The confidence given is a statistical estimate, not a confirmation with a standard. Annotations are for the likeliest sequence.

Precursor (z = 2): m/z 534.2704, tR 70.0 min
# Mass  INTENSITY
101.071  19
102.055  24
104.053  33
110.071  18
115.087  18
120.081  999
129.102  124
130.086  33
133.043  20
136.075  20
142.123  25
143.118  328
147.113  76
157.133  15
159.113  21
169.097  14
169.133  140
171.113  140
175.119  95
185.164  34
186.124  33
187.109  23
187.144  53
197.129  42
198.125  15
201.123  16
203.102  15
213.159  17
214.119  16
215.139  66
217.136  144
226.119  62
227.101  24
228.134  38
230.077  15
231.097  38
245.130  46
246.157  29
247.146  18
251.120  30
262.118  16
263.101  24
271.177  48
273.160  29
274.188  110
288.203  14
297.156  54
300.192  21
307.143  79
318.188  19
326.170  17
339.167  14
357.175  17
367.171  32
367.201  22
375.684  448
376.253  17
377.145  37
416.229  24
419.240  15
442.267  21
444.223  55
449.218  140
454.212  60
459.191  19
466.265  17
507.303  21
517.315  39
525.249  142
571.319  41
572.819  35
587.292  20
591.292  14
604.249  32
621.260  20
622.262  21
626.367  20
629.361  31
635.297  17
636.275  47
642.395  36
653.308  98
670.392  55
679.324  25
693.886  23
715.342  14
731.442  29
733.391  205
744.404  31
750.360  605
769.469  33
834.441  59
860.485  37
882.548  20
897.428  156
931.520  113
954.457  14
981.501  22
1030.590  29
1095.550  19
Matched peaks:
m/z 120.081: Imm-F
m/z 750.360: y6+
m/z 375.684: y6++
m/z 143.118: a2+
m/z 897.428: y7+
m/z 525.249: y4+
m/z 449.218: y7++
m/z 171.113: b2+
m/z 129.102: y1-H2O+
m/z 653.308: y5+
m/z 307.143: y2+
m/z 147.113: y1+
m/z 226.119: int. PQ
m/z 454.212: y3+
m/z 444.223: int. FPQA
m/z 297.156: int. PQA
m/z 636.275: y5-NH3+
m/z 245.130: int. FP
m/z 130.086: y1-NH3+
m/z 367.171: y6-NH3++
m/z 133.043: Imm-C(cam)
m/z 101.071: Imm-Q
m/z 198.125: int. PQ-CO
Proposed sequence: GIFPQAFC(+57.02)K
Estimated confidence: 99%
Mods: carbamidomethylation on C8
Molecular formula: C50H74N12O12S
Calculated mass: 1066.5270 Da
Precursor mass error: -0.7 ppm
Share of listed intensity explained: 59%
Backbone bonds with an ion: 7 of 8
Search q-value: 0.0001
Order not fixed by the main ion series: G1-I2
Likely also present: ITEINVAETLKDVR, 3+, precursor 534.30. Ions: y1+ 175.119, b2+ 215.139, y2+ 274.188, y6+ 731.442, y7+ 860.485, y8+ 931.520, y9+ 1030.590

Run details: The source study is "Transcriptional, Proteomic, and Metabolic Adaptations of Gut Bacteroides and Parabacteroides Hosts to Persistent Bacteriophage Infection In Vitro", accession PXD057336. Proteins were proteolysed with trypsin. The instrument was Orbitrap Exploris 480, and the fragmentation method was HCD.